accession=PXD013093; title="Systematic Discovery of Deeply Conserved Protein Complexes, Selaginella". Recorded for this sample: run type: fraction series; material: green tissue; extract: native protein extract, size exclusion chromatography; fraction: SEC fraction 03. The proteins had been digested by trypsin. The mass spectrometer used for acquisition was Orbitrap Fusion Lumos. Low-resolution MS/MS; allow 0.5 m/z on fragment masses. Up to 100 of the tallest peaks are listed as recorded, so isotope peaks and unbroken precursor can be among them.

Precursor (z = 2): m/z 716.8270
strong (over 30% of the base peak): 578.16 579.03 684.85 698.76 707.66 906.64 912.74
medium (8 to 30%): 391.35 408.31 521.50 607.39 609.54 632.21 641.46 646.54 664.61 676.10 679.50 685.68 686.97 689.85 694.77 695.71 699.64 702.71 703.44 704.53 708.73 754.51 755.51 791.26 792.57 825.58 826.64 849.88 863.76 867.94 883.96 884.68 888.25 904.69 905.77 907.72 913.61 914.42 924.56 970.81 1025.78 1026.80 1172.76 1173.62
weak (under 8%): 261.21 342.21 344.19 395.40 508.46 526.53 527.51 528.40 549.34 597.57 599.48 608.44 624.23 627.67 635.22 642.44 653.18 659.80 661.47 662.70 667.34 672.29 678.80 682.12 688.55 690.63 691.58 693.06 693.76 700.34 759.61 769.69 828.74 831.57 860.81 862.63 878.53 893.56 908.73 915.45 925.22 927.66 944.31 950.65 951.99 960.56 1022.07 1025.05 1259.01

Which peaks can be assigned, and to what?
391.35 is y3, 607.39 is y5, 754.51 is y6, 825.58 is y7, 912.74 is y8, 1025.78 is y9, 1172.76 is y10, 261.21 is b2, 408.31 is b3, 521.50 is b4, 679.50 is b6, 927.66 is b8, 578.16 is y10-H2O^2+, 661.47 is b6-H2O, 707.66 is p-H2O^2+, 755.51 is y6 isotope, 913.61 is y8 isotope, 1026.80 is y9 isotope, 1173.62 is y10 isotope

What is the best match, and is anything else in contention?
M(ox)LM(ox)LSAFTDESR - 99%

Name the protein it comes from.
ENTH domain-containing protein (SELMODRAFT_437722, D8QP51), residues 115 to 126 (other genes whose proteins hold it: 1).

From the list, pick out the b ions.
b2, b3, b4, b6 and b8.